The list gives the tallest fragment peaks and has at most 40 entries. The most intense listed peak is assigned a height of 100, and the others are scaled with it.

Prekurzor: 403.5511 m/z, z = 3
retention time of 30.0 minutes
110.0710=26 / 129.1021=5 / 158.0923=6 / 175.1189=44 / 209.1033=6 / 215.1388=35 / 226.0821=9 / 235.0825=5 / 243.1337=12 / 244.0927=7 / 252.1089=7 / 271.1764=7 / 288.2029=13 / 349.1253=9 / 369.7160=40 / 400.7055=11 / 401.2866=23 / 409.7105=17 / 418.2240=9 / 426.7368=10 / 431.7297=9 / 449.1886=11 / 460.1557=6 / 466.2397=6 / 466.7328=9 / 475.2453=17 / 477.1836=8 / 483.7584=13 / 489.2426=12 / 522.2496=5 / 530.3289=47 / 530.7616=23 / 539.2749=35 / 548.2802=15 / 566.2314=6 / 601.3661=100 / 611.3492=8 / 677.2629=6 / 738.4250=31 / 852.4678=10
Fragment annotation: 175.1189: y1 | 288.2029: y2 | 401.2866: y3 | 530.3289: y4 | 601.3661: y5 | 738.4250: y6 | 369.7160: y6^2+ | 852.4678: y7 | 426.7368: y7^2+ | 483.7584: y8^2+ | 548.2802: y9^2+ | 243.1337: b2 | 158.0923: y1-17 | 271.1764: y2-17 | 418.2240: y7-17^2+ | 475.2453: y8-17^2+ | 539.2749: y9-18^2+ | 215.1388: a2 | 209.1033: HA internal | 226.0821: EN-18 internal | 244.0927: EN internal | 252.1089: NH internal | 110.0710: imm. H
Top hit: LENNHAQ(+0.98)LLR (99%)
Chemical formula: C51H85N17O17
Precursor error: +0.4 ppm
Explained intensity: 77%
Cleavages seen: 9 of 9
Species: Homo sapiens
Observed mass: 1207.631 Da
Residues whose order the peaks leave open: none

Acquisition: Organism: Homo sapiens. Recorded for this sample: clinical group: histologically normal; time: adult; material: platelets; extract: SDS-PAGE gel protein fractionation; method: gel fractionation, LTQ Orbitrap Elite; fraction: 09. Digestion of the proteins employed trypsin. Fragmentation | HCD.